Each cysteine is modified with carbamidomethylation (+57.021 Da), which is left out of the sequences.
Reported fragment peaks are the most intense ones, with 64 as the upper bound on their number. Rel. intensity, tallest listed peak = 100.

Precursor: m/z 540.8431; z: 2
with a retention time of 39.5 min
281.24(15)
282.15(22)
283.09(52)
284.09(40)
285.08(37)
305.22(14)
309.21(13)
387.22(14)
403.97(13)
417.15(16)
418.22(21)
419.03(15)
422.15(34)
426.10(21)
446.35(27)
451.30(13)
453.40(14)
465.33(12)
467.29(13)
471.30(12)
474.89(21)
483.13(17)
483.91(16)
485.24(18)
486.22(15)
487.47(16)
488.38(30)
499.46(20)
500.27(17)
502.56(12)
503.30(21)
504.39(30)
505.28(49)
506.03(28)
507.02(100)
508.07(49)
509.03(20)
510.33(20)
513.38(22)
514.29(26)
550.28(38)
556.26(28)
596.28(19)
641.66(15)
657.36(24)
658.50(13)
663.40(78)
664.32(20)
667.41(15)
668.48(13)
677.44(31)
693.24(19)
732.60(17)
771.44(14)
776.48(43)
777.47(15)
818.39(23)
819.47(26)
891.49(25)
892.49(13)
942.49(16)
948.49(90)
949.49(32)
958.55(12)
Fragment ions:
- y2 +QR(+6.02), 309.21
- y3 +L, 422.15
- y4 +Q, 550.28
- y5 +I, 663.40
- y6 +I, 776.48
- y7 +D, 891.49
- y7^2, 446.35
- y8 +G, 948.49
- y8^2, 474.89
- b3 +K(+4.03)GD, 305.22
- b4 +I, 418.22
- b5-H2O, 513.38
- b5-NH3, 514.29
- y5 isotope, 664.32
- y6 isotope, 777.47
- y7 isotope, 892.49
- y8 isotope, 949.49
Rank 1: K(+4.03)GDIIQLQR(+6.02) (very high)
Molecular formula: C40[13C]6H79[2H]4N15O14 | Calculated mass: 1079.6696 Da | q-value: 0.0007

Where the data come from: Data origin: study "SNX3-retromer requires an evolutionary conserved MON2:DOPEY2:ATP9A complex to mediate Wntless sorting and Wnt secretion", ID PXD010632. The sample was taken from Homo sapiens. The proteins underwent trypsin digestion. Peptides were fragmented with CID and the spectra were recorded on LTQ Orbitrap Velos. Fragments were measured at unit resolution, so match them within 0.5 m/z.